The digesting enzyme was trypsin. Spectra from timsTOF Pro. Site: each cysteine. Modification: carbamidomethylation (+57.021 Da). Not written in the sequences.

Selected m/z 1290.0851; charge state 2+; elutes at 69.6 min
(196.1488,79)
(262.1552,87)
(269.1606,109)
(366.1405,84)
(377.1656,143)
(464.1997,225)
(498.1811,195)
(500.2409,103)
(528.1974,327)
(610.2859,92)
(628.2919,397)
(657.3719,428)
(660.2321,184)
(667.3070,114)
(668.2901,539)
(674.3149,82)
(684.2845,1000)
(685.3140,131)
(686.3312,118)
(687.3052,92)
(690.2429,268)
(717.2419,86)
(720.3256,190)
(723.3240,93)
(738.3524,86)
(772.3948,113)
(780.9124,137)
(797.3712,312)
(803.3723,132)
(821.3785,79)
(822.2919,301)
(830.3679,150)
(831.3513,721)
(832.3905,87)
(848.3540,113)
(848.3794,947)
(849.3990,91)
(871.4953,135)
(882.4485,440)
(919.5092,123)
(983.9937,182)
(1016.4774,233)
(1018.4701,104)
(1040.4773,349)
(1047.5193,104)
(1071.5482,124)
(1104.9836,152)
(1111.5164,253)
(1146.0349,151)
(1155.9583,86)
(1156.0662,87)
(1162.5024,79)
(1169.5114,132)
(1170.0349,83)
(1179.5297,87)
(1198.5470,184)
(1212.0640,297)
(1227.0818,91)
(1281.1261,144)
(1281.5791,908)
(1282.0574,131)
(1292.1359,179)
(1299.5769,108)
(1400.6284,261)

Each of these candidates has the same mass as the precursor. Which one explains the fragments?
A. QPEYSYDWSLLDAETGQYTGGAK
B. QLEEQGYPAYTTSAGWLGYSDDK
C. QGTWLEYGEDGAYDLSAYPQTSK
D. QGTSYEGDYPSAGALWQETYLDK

Option: B; peptide: QLEEQGYPAYTTSAGWLGYSDDK. Series b and y, matched ions: 1 for A, 17 for B, 0 for C and 0 for D.

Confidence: confident, 99%
Ion assignments:
y3 377.1656
y4 464.1997
b4 500.2409
b5-H2O 610.2859
b5 628.2919
b6-H2O 667.3070
b6-NH3 668.2901
y6 684.2845
b6 685.3140
y7 797.3712
b7-H2O 830.3679
b7-NH3 831.3513
b7 848.3794
b9 1016.4774
y9 1040.4773
y20^2 1104.9836
y10 1111.5164
b10-NH3 1162.5024
y21^2 1169.5114
b10 1179.5297
y11 1198.5470
parent-NH3^2 1281.5791
y12 1299.5769
y13 1400.6284